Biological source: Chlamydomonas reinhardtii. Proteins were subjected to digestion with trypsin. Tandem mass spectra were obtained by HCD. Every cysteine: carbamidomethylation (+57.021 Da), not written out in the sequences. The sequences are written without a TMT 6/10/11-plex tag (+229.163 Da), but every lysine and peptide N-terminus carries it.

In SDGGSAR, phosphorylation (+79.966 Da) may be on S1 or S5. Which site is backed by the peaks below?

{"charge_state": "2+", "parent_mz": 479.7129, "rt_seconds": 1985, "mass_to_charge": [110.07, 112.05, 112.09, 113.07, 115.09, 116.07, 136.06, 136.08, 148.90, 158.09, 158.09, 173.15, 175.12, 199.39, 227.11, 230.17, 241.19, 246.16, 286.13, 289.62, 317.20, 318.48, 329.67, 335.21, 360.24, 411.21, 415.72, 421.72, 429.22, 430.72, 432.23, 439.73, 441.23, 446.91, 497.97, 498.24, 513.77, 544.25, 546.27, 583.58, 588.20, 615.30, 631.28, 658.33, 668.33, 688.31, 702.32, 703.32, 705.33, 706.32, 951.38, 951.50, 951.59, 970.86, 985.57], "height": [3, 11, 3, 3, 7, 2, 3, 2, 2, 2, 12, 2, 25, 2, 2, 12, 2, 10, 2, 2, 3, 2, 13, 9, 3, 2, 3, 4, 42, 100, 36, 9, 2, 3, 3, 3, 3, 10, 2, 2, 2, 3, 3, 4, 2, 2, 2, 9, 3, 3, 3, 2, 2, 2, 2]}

b1 at 317.20, b2 at 432.23 and b4 at 546.27 can be matched with the modification on S5, but not with it on S1. Modified at S5: SDGGS[+79.9663]AR.

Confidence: almost certain
Peak assignments: 430.72: precursor-H3PO4²⁺ | 429.22: y5-H3PO4 | 432.23: b2 | 175.12: y1 | 230.17: cleaved tag | 158.09: y1-NH3 | 246.16: y2 | 544.25: y6-H3PO4 | 317.20: b1 | 112.09: immonium R-NH3 | 615.30: b5-H3PO4 | 546.27: b4